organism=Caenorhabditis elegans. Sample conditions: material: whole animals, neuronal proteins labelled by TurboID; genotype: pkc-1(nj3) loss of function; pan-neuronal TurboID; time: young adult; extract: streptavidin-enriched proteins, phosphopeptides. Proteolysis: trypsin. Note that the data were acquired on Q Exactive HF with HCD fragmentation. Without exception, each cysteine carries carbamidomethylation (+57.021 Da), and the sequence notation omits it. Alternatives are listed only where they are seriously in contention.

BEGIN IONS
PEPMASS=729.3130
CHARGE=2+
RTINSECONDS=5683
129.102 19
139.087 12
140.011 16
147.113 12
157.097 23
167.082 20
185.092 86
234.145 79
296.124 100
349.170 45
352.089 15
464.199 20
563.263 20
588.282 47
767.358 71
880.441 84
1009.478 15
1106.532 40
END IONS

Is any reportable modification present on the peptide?
Yes, the following: phosphorylation on S3.

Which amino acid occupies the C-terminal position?
K (lysine).

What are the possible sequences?
SPS[+79.9663]PELGFVDDSK, probability 0.98

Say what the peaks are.
y1 = 147.113, y2 = 234.145, y3 = 349.170, y4 = 464.199, y5 = 563.263, y7 = 767.358, y8 = 880.441, y9 = 1009.478, y10 = 1106.532, b2 = 185.092, b3 = 352.089, y1-18 = 129.102, y11-98(2+) = 588.282, b2-18 = 167.082, a2 = 157.097